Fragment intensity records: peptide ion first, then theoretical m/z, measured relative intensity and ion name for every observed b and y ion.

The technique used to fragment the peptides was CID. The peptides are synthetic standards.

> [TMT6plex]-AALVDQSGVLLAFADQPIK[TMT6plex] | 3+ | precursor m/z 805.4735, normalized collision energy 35
(301.207, 1) = b1+
(357.739, 2) = y4++
(372.244, 1) = b2+
(376.276, 23) = y1+
(485.328, 3) = b3+
(489.360, 6) = y2+
(524.305, 3) = y7++
(584.397, 15) = b4+
(586.413, 100) = y3+
(616.366, 2) = y9++
(672.908, 3) = y10++
(699.424, 4) = b5+
(714.471, 13) = y4+
(750.953, 2) = y12++
(794.469, 11) = y13++
(827.482, 6) = b6+
(829.498, 26) = y5+
(900.535, 15) = y6+
(914.514, 6) = b7+
(916.012, 12) = y15++
(965.546, 1) = y16++
(971.536, 3) = b8+
(1022.088, 1) = y17++
(1047.604, 13) = y7+
(1070.604, 13) = b9+
(1118.641, 7) = y8+
(1183.688, 8) = b10+
(1231.725, 1) = y9+
(1296.772, 10) = b11+
(1344.809, 2) = y10+
(1367.810, 12) = b12+
(1514.878, 1) = b13+
(1700.942, 1) = b15+

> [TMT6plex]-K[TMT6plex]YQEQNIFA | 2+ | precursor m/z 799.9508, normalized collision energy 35
(504.300, 5) = b4++
(568.329, 10) = b5++
(587.428, 3) = b1+
(625.351, 100) = b6++
(681.893, 100) = b7++
(750.491, 2) = b2+
(755.427, 56) = b8++
(878.550, 3) = b3+
(1007.593, 4) = b4+
(1135.651, 3) = b5+
(1249.694, 3) = b6+
(1362.778, 1) = b7+

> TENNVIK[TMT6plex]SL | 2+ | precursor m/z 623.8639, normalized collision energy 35
(219.134, 1) = y2+
(231.098, 4) = b2+
(345.140, 4) = b3+
(451.797, 2) = y6++
(459.183, 8) = b4+
(508.819, 16) = y7++
(514.801, 28) = b7++
(558.252, 96) = b5+
(573.340, 4) = y8++
(576.392, 54) = y3+
(671.336, 16) = b6+
(689.476, 100) = y4+
(788.544, 10) = y5+
(902.587, 9) = y6+
(1016.630, 6) = y7+
(1028.594, 2) = b7+